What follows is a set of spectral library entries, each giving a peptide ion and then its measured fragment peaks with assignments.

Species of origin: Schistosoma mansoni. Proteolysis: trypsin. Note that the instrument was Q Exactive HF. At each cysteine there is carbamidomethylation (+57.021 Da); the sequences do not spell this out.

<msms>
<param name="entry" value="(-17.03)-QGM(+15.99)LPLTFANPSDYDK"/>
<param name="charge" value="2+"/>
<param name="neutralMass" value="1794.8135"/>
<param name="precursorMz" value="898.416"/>
<masses>128.118 129.102 136.075 147.072 147.112 159.091 170.574 175.119 183.149 183.408 185.092 185.165 187.108 199.074 211.144 212.102 215.139 216.327 224.102 235.313 246.123 252.098 262.139 294.180 300.119 312.191 316.096 393.833 396.418 396.448 401.184 425.203 429.179 435.186 476.437 520.913 522.628 526.233 578.208 639.320 706.306 722.353 724.312 747.345 806.448 818.452 838.354 876.465 909.393 1056.455 1081.073 1088.375 1139.525 1145.494 1147.503 1157.498 1187.859 1243.545 1350.644 1367.640 1504.903 1585.688 1706.319</masses>
<heights>0.03 0.02 0.07 0.01 0.03 0.01 0.01 0.02 0.14 0.01 0.02 0.03 0.02 0.01 0.11 0.01 0.02 0.01 0.02 0.01 0.02 0.03 0.03 0.16 0.07 0.09 1.00 0.03 0.12 0.02 0.12 0.05 0.14 0.02 0.02 0.02 0.02 0.08 0.06 0.02 0.02 0.02 0.50 0.04 0.02 0.02 0.21 0.03 0.19 0.17 0.03 0.03 0.03 0.05 0.04 0.23 0.03 0.09 0.03 0.25 0.03 0.33 0.03</heights>
<assignment>"" "y1-H2O" "Y immonium" "" "y1" "" "" "" "int LP-CO" "" "int PS" "" "" "" "int LP" "int NP" "int LT" "" "" "" "" "b3-CH4SO" "y2" "int PLT-H2O" "int PSD" "int PLT" "b3" "" "" "" "a4" "y3" "b4" "" "" "" "" "b5" "int PSDYD" "b6" "y6-H2O" "b7-H2O" "y6" "" "" "" "y7" "" "y8" "y9" "" "" "" "" "" "y10" "" "" "" "y12" "" "" ""</assignment>
</msms>
ID confidence: 99%

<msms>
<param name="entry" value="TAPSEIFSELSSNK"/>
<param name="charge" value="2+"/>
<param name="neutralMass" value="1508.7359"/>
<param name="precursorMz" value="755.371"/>
<masses>105.258 110.071 110.162 110.484 116.071 119.049 120.081 128.119 129.102 130.086 136.075 143.118 145.097 147.112 153.103 157.097 159.076 159.091 167.080 173.091 175.118 183.149 185.091 192.101 198.978 199.071 200.139 200.184 201.123 217.082 226.118 227.174 228.134 237.123 243.133 250.119 258.108 261.156 265.117 272.159 273.286 294.180 296.124 307.258 314.134 323.206 341.218 348.188 360.122 397.352 399.224 409.206 417.211 427.218 435.219 439.497 443.196 548.303 589.297 624.856 636.372 653.293 669.328 677.350 764.376 874.475 877.383 893.512 911.443 920.452 961.505 984.448 990.489 1024.527 1045.576 1074.579 1153.572 1168.579 1217.648 1222.600 1240.597 1262.168 1337.659</masses>
<heights>0.03 0.03 0.03 0.03 0.03 0.04 0.15 0.03 0.19 0.04 0.34 0.14 0.23 0.17 0.03 0.11 0.04 0.04 0.09 0.03 0.03 0.03 0.24 0.13 0.09 0.03 0.65 0.04 0.07 0.03 0.03 0.05 0.54 0.09 0.04 0.05 0.06 0.04 0.05 0.03 0.04 0.04 0.24 0.07 0.38 0.04 0.48 0.14 0.07 0.07 0.10 0.04 0.10 0.15 0.25 0.05 0.04 0.21 0.55 0.06 0.07 0.63 0.06 0.07 0.42 0.06 0.06 0.05 1.00 0.07 0.19 0.07 0.11 0.47 0.10 0.07 0.27 0.08 0.08 0.12 0.67 0.07 0.25</heights>
<assignment>"" "" "" "" "" "" "F immonium" "" "y1-H2O" "y1-NH3" "" "" "a2" "y1" "" "" "" "" "" "b2" "" "" "" "" "" "" "" "" "" "" "" "" "" "" "" "" "" "y2" "" "" "" "" "int PSE-H2O" "" "int PSE" "" "" "y3" "" "" "" "" "y4-H2O" "int PSEI" "y4" "" "" "y5" "" "" "" "" "y12²⁺" "y6" "y7" "" "" "" "y8" "" "" "" "" "y9" "" "" "y10" "" "" "y11-H2O" "y11" "" "y12"</assignment>
</msms>
ID confidence: 99%

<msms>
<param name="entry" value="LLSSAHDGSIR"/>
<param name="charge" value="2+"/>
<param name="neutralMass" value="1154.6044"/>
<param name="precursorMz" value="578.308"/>
<masses>84.081 86.060 86.097 88.960 91.055 101.071 102.055 110.071 112.588 119.049 127.086 129.066 130.086 136.075 143.081 147.056 147.113 155.081 171.076 173.129 175.119 192.102 198.529 198.540 199.107 199.180 224.102 227.102 227.175 237.123 239.095 241.081 247.107 257.196 259.092 261.155 262.139 265.116 268.127 284.123 288.232 339.167 342.674 351.166 356.071 369.176 387.169 396.188 397.170 403.668 415.165 419.697 421.709 425.214 432.256 442.240 457.213 465.224 472.183 509.235 521.763 537.228 547.282 567.222 573.281 585.234 606.415 630.301 648.702 683.359 684.341 740.246 741.336 755.378 759.343 761.367 842.410 856.394 872.404 890.411 911.431 912.393 913.417 929.441 991.457 1026.462 1177.339</masses>
<heights>0.02 0.30 0.28 0.01 0.01 0.06 0.03 0.06 0.01 0.01 0.03 0.02 0.02 0.26 0.12 0.01 0.01 0.05 0.20 0.01 0.06 0.11 0.05 0.01 0.07 0.16 0.01 0.13 0.05 0.09 0.01 0.02 0.04 0.06 0.03 0.04 0.01 0.01 0.01 0.06 0.01 0.03 0.03 0.04 0.01 0.05 0.02 0.02 0.11 0.02 0.03 0.02 0.02 0.08 0.18 0.59 0.04 0.06 0.02 0.07 0.01 0.01 0.10 0.01 0.11 0.05 0.02 0.83 0.02 0.02 0.13 0.01 0.11 0.09 0.45 0.09 0.09 1.00 0.02 0.11 0.03 0.02 0.68 0.45 0.03 0.52 0.02</heights>
<assignment>"" "" "L/I immonium" "" "" "" "" "H immonium" "" "" "" "" "" "" "" "" "" "" "" "" "y1" "" "" "" "" "a2" "" "" "b2" "" "" "" "" "" "" "" "" "" "" "" "" "" "y6²⁺" "" "" "" "" "" "" "" "" "" "y8²⁺" "" "y4" "" "" "y9²⁺" "" "" "y10²⁺" "" "y5" "" "" "" "" "" "" "" "y6" "" "" "y7" "" "" "y8" "" "" "" "y9-H2O" "" "" "y9" "" "" ""</assignment>
</msms>
ID confidence: 99%